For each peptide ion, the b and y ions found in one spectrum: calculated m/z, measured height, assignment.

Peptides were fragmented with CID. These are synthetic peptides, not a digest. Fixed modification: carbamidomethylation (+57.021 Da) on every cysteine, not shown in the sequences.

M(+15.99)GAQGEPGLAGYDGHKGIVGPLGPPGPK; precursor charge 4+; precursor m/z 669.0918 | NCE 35
Masse 205.064 Int. 70 (b2)
Masse 244.166 Int. 10 (y2)
Masse 248.150 Int. 30 (y5++)
Masse 276.101 Int. 100 (b3)
Masse 301.187 Int. 10 (y3)
Masse 381.729 Int. 190 (y8++)
Masse 398.240 Int. 50 (y4)
Masse 404.160 Int. 90 (b4)
Masse 406.252 Int. 20 (y13+++)
Masse 410.240 Int. 100 (y9++)
Masse 451.938 Int. 20 (y14+++)
Masse 459.774 Int. 50 (y10++)
Masse 461.181 Int. 20 (b5)
Masse 470.945 Int. 50 (y15+++)
Masse 495.293 Int. 210 (y5)
Masse 509.288 Int. 60 (y16+++)
Masse 516.316 Int. 10 (y11++)
Masse 529.240 Int. 30 (b16+++)
Masse 544.827 Int. 110 (y12++)
Masse 548.247 Int. 50 (b17+++)
Masse 552.314 Int. 320 (y6)
Masse 563.642 Int. 140 (y17+++)
Masse 582.649 Int. 210 (y18+++)
Masse 585.942 Int. 120 (b18+++)
Masse 590.224 Int. 250 (b6)
Masse 606.328 Int. 350 (y19+++)
Masse 608.874 Int. 100 (y13++)
Masse 618.965 Int. 140 (b19+++)
Masse 637.972 Int. 180 (b20+++)
Masse 644.023 Int. 80 (y20+++)
Masse 663.030 Int. 20 (y21+++)
Masse 677.404 Int. 30 (y14++)
Masse 687.277 Int. 30 (b7)
Masse 695.381 Int. 999 (y22+++)
Masse 705.914 Int. 110 (y15++)
Masse 708.018 Int. 90 (b22+++)
Masse 727.025 Int. 190 (b23+++)
Masse 729.309 Int. 60 (b15++)
Masse 738.395 Int. 150 (y23+++)
Masse 744.298 Int. 320 (b8)
Masse 757.402 Int. 759 (y24+++)
Masse 759.376 Int. 80 (b24+++)
Masse 762.451 Int. 320 (y8)
Masse 763.428 Int. 589 (y16++)
Masse 791.727 Int. 40 (b25+++)
Masse 793.357 Int. 50 (b16++)
Masse 800.089 Int. 839 (y25+++)
Masse 810.734 Int. 140 (b26+++)
Masse 819.472 Int. 380 (y9)
Masse 821.868 Int. 100 (b17++)
Masse 823.768 Int. 370 (y26+++)
Masse 842.775 Int. 210 (y27+++)
Masse 844.960 Int. 160 (y17++)
Masse 857.382 Int. 250 (b9)
Masse 873.470 Int. 939 (y18++)
Masse 878.410 Int. 150 (b18++)
Masse 908.989 Int. 709 (y19++)
Masse 918.541 Int. 190 (y10)
Masse 927.944 Int. 160 (b19++)
Masse 928.419 Int. 280 (b10)
Masse 956.455 Int. 160 (b20++)
Masse 965.531 Int. 60 (y20++)
Masse 985.441 Int. 160 (b11)
Masse 994.042 Int. 20 (y21++)
Masse 1031.625 Int. 10 (y11)
Masse 1042.568 Int. 290 (y22++)
Masse 1088.646 Int. 30 (y12)
Masse 1090.034 Int. 20 (b23++)
Masse 1135.600 Int. 30 (y24++)
Masse 1263.531 Int. 10 (b13)

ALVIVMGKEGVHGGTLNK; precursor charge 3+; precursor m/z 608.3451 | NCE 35
Masse 185.128 Int. 120 (b2)
Masse 261.156 Int. 20 (y2)
Masse 284.197 Int. 250 (b3)
Masse 363.698 Int. 210 (y7++)
Masse 374.240 Int. 10 (y3)
Masse 397.281 Int. 130 (b4)
Masse 413.233 Int. 10 (y8++)
Masse 441.743 Int. 130 (y9++)
Masse 471.278 Int. 10 (b9++)
Masse 475.287 Int. 20 (y4)
Masse 496.349 Int. 100 (b5)
Masse 499.789 Int. 20 (b10++)
Masse 506.265 Int. 40 (y10++)
Masse 532.309 Int. 50 (y5)
Masse 549.323 Int. 30 (b11++)
Masse 570.312 Int. 70 (y11++)
Masse 589.330 Int. 240 (y6)
Masse 598.823 Int. 599 (y12++)
Masse 617.852 Int. 30 (b12++)
Masse 627.390 Int. 60 (b6)
Masse 646.363 Int. 70 (b13++)
Masse 664.343 Int. 719 (y13++)
Masse 684.411 Int. 20 (b7)
Masse 713.877 Int. 999 (y14++)
Masse 725.398 Int. 20 (b15++)
Masse 726.389 Int. 150 (y7)
Masse 770.419 Int. 969 (y15++)
Masse 781.940 Int. 20 (b16++)
Masse 812.506 Int. 40 (b8)
Masse 819.953 Int. 629 (y16++)
Masse 825.458 Int. 20 (y8)
Masse 838.961 Int. 90 (b17++)
Masse 876.495 Int. 40 (y17++)
Masse 882.479 Int. 30 (y9)
Masse 941.549 Int. 80 (b9)
Masse 998.570 Int. 30 (b10)
Masse 1011.522 Int. 20 (y10)
Masse 1097.639 Int. 70 (b11)

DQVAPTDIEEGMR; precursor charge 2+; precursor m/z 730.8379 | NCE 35
Masse 244.093 Int. 150 (b2)
Masse 343.161 Int. 200 (b3)
Masse 363.181 Int. 10 (y3)
Masse 414.198 Int. 190 (b4)
Masse 492.223 Int. 20 (y4)
Masse 524.242 Int. 60 (y9++)
Masse 559.761 Int. 70 (y10++)
Masse 609.295 Int. 40 (y11++)
Masse 621.266 Int. 50 (y5)
Masse 673.324 Int. 10 (y12++)
Masse 840.410 Int. 30 (b8)
Masse 849.377 Int. 20 (y7)
Masse 950.425 Int. 10 (y8)
Masse 969.452 Int. 10 (b9)
Masse 1047.478 Int. 999 (y9)
Masse 1098.495 Int. 10 (b10)
Masse 1118.515 Int. 350 (y10)
Masse 1217.583 Int. 100 (y11)
Masse 1286.557 Int. 20 (b12)

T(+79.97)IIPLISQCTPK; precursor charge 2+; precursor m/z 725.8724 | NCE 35
Masse 244.166 Int. 30 (y2)
Masse 295.105 Int. 50 (b2)
Masse 345.213 Int. 20 (y3)
Masse 408.189 Int. 350 (b3)
Masse 505.244 Int. 20 (y4)
Masse 522.281 Int. 529 (y9++)
Masse 578.823 Int. 180 (y10++)
Masse 618.326 Int. 50 (b5)
Masse 633.302 Int. 110 (y5)
Masse 635.365 Int. 10 (y11++)
Masse 720.334 Int. 30 (y6)
Masse 833.419 Int. 50 (y7)
Masse 946.503 Int. 10 (y8)
Masse 1043.555 Int. 999 (y9)
Masse 1156.639 Int. 20 (y10)
Masse 1207.579 Int. 20 (b10)

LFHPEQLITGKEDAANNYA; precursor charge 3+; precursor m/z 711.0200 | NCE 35
Masse 253.118 Int. 19 (y2)
Masse 367.161 Int. 19 (y3)
Masse 481.204 Int. 38 (y4)
Masse 489.774 Int. 58 (b8++)
Masse 540.298 Int. 38 (b9++)
Masse 552.241 Int. 38 (y5)
Masse 568.809 Int. 38 (b10++)
Masse 577.260 Int. 38 (y11++)
Masse 623.278 Int. 19 (y6)
Masse 632.856 Int. 38 (b11++)
Masse 633.802 Int. 19 (y12++)
Masse 690.344 Int. 19 (y13++)
Masse 697.377 Int. 38 (b12++)
Masse 754.891 Int. 77 (b13++)
Masse 790.409 Int. 173 (b14++)
Masse 825.928 Int. 269 (b15++)
Masse 865.457 Int. 38 (b7)
Masse 867.348 Int. 19 (y8)
Masse 882.949 Int. 250 (b16++)
Masse 939.971 Int. 999 (b17++)
Masse 978.541 Int. 38 (b8)
Masse 1021.503 Int. 38 (b18++)
Masse 1136.610 Int. 38 (b10)
Masse 1153.512 Int. 19 (y11)